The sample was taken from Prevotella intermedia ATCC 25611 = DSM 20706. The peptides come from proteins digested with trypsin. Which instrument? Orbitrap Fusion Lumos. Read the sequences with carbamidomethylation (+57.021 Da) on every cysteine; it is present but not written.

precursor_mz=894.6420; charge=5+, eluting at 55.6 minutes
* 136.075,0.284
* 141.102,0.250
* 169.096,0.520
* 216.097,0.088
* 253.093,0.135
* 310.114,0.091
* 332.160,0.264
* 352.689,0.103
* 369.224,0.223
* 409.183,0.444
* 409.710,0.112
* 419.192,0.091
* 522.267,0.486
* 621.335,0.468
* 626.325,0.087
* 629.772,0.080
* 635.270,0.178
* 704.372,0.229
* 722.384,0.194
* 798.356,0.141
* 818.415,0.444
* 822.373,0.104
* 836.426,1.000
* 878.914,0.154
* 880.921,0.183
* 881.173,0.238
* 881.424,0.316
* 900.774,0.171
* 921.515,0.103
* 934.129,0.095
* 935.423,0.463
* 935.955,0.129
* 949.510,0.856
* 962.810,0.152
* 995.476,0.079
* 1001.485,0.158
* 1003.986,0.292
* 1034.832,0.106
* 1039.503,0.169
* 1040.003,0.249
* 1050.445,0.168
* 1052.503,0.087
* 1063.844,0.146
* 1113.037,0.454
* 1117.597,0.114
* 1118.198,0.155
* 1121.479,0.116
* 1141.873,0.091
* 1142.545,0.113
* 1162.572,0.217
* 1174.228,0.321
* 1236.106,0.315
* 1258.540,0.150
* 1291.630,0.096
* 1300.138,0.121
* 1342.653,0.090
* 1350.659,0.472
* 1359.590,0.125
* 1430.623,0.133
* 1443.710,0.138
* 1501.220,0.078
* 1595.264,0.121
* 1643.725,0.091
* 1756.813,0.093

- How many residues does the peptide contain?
  Its length is 40 residues.

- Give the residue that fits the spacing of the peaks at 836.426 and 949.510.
  The observed gap, 113.084, agrees with the residue mass of leucine or isoleucine (L/I), 113.084.

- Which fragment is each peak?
  y6 (798.356), y7 +H (935.423), y8 +D (1050.445), y9 +A (1121.479), y10 +H (1258.540), y10++ (629.772), y11 +T (1359.590), y12 +A (1430.623), y14 +NV (1643.725), y14++ (822.373), y15 +L (1756.813), y15++ (878.914), y17++ +HL (1003.986), y18++ +A (1039.503), y19++ +F (1113.037), y20++ +V (1162.572), y21++ +F (1236.106), y22++ +Q (1300.138), y23++ +T (1350.659), y23+++ (900.774), y25++ +SV (1443.710), y25+++ (962.810), y26++ +D (1501.220), y27+++ +T (1034.832), y28++ +S (1595.264), y28+++ (1063.844), y29+++ +Y (1118.198), y30+++ +A (1141.873), y31+++ +P (1174.228), b2 +DH (253.093), b3 +G (310.114), b4 +V (409.183), b5 +I (522.267), b6 +V (621.335), b7 +T (722.384), b8 +N (836.426), b9 +I (949.510), b11 +PA (1117.597), b18++ (935.955), y17-NH3++ (995.476), b7-H2O (704.372), b7-H2O++ (352.689), b8-H2O (818.415), b8-H2O++ (409.710), b24-H2O++ (1291.630), a9 (921.515), int. PA-CO (141.102), int. PA (169.096), int. TN (216.097), int. PAY (332.160), int. PAYS (419.192), int. PAYSTD (635.270), immonium Y (136.075), y18++ 13C (1040.003)

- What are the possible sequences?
  DHGVIVTNIPAYSTDSVTQFVFAHLLNVATHADHYACQTR
P(correct): 99%

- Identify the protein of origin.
  D-3-phosphoglycerate dehydrogenase (PI172_1304, A0AAD1BKU0), residues 89 to 128 (shared; other genes: 7).